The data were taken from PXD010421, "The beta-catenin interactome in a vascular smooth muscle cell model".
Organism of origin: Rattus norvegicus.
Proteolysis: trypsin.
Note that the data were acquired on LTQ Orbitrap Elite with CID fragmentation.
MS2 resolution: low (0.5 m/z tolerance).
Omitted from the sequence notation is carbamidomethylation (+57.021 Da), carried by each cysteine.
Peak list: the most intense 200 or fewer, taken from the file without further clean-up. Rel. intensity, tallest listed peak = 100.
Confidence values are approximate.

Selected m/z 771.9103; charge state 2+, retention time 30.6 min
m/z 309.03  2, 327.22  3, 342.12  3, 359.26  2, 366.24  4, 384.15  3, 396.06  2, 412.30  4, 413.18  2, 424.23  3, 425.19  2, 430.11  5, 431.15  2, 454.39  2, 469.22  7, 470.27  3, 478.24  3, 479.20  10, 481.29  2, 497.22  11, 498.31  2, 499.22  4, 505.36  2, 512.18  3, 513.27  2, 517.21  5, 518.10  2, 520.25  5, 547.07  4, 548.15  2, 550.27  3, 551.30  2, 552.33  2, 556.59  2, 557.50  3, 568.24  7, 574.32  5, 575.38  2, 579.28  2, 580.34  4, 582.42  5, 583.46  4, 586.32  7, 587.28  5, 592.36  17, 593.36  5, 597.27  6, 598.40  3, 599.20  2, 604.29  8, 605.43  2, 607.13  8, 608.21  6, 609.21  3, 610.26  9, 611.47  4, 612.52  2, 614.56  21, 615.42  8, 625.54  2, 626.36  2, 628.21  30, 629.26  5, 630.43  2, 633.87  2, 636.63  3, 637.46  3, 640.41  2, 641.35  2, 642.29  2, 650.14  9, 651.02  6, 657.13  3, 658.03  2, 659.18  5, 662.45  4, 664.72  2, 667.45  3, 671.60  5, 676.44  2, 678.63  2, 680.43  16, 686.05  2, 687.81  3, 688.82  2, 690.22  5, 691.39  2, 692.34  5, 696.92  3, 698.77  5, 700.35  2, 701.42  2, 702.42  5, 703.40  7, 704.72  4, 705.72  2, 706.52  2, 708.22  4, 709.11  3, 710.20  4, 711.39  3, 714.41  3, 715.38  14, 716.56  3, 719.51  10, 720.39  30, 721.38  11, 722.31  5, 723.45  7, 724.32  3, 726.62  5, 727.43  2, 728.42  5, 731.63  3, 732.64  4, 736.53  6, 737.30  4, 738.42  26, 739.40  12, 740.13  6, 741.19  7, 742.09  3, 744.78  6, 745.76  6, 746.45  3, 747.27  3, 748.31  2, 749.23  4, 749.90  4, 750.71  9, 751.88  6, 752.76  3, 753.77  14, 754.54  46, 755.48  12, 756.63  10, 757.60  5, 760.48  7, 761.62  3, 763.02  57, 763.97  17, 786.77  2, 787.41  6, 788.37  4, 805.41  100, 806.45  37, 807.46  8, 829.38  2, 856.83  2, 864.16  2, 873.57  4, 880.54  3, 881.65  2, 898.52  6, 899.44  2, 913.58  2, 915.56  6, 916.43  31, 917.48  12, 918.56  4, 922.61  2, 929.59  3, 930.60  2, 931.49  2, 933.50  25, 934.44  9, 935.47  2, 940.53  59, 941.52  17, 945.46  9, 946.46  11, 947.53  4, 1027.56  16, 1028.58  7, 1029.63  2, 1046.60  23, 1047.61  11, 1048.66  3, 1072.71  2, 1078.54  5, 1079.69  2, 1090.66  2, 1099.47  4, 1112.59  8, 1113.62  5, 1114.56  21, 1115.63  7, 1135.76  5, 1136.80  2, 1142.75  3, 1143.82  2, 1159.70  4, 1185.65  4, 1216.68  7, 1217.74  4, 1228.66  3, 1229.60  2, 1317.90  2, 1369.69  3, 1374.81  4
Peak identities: [(520.25, "y5"), (805.41, "y8"), (933.50, "y9"), (1046.60, "y10"), (1159.70, "y11"), (1216.68, "y12"), (1374.81, "y14"), (327.22, "b4"), (384.15, "b5"), (497.22, "b6"), (610.26, "b7"), (738.42, "b8"), (787.41, "y8-H2O"), (916.43, "y9-NH3"), (366.24, "b5-H2O"), (479.20, "b6-H2O"), (592.36, "b7-H2O"), (720.39, "b8-H2O"), (763.02, "precursor-H2O^2"), (498.31, "b6 iso1"), (593.36, "b7-H2O iso1"), (739.40, "b8 iso1"), (806.45, "y8 iso1"), (917.48, "y9-NH3 iso1"), (934.44, "y9 iso1"), (1047.61, "y10 iso1"), (1217.74, "y12 iso1")]
Interpretation: PAGTGLLQPTSGTQSK
Probability: 0.99
Molecular formula: C65H111N19O24; Error: +0.7 ppm; Intensity explained: 34%; Bond coverage: 7 of 15; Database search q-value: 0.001; Neutral mass: 1541.806 Da; Order not shown by the fragments: P1-A2, G3-T4, P9-S11, G12-K16